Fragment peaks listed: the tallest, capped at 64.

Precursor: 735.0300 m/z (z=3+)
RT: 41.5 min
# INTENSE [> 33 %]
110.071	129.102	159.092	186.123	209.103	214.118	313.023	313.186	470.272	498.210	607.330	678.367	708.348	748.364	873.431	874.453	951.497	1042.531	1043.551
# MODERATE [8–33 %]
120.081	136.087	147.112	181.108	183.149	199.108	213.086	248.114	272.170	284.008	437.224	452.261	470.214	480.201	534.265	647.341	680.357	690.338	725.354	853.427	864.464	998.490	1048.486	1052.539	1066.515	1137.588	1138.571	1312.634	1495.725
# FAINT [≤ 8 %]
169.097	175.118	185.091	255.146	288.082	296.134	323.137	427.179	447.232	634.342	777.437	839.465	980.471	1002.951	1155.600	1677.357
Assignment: HASMAPLPSSSWSSVAHPTPR
Confidence in the match: 99%
Modified residues: none
Elemental formula: C96H147N29O29S
Monoisotopic mass: 2202.0640 Da
Precursor mass error: +1.9 ppm
Share of listed intensity explained: 55%
Bonds covered: 14 of 20
Source protein: Proto-oncogene c-Rel (REL, Q04864)
Species: Homo sapiens
Residues the ladder does not order: H1-A2, P6-L7, P8-S11, P18-T19
Ions assigned: immonium H at 110.071; immonium W at 159.092; int AP at 169.097; y1 at 175.118; a2 at 181.108; int PS at 185.091; int PT at 199.108; b2 at 209.103; y2-NH3 at 255.146; y2 at 272.170; b3 at 296.134; b4 at 427.179; y4-H2O at 452.261; a5 at 470.214; y4 at 470.272; b5-H2O at 480.201; b5 at 498.210; y5 at 607.330; y6 at 678.367; a7 at 680.357; b7-H2O at 690.338; b7 at 708.348; y14++ at 748.364; y7 at 777.437; y16++ at 853.427; y8 at 864.464; y9 at 951.497; b11-H2O at 1048.486; y10 at 1137.588; y14 at 1495.725

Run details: Taxonomy: Homo sapiens. MS2 fragmentation method: HCD.